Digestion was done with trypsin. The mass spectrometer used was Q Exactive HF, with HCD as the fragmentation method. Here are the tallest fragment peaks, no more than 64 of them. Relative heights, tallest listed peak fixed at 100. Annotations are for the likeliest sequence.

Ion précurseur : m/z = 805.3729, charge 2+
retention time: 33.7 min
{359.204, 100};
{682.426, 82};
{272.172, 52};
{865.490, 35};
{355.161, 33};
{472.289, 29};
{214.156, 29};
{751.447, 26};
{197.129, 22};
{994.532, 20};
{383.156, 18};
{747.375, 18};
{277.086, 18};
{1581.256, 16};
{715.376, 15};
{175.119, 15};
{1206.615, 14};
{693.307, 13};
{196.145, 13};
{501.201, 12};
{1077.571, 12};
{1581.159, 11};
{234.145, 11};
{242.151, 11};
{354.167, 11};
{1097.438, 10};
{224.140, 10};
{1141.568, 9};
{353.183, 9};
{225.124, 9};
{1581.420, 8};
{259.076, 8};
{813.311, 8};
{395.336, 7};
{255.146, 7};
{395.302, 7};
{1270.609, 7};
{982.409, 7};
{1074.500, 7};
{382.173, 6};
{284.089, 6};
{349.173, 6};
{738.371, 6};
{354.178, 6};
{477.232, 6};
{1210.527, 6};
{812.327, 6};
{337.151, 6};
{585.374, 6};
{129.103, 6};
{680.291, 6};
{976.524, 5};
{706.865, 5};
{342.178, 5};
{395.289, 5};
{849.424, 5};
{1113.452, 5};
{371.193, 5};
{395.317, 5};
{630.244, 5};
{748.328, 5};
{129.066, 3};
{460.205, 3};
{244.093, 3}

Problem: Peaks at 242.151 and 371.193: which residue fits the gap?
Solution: The observed gap, 129.042, agrees with the residue mass of glutamate (E), 129.043.

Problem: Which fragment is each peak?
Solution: {"359.204": "y3", "682.426": "y6", "272.172": "y2", "865.490": "y8-H3PO4", "472.289": "y4", "214.156": "a2", "751.447": "y7-H3PO4", "994.532": "y9-H3PO4", "277.086": "internal EM(+15.99)", "175.119": "y1", "501.201": "b4-NH3", "242.151": "b2", "354.167": "b3-NH3", "224.140": "b2-H2O", "1141.568": "y10-H3PO4", "353.183": "b3-H2O", "225.124": "b2-NH3", "259.076": "internal EM(+15.99)-H2O", "255.146": "y2-NH3", "1270.609": "y11-H3PO4", "1074.500": "y9-H2O", "585.374": "y5", "342.178": "y3-NH3", "849.424": "y7", "371.193": "b3", "630.244": "b5-NH3", "244.093": "internal EN"}

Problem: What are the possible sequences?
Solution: QLEM(+15.99)ENS(+79.97)PLLSPR (0.99)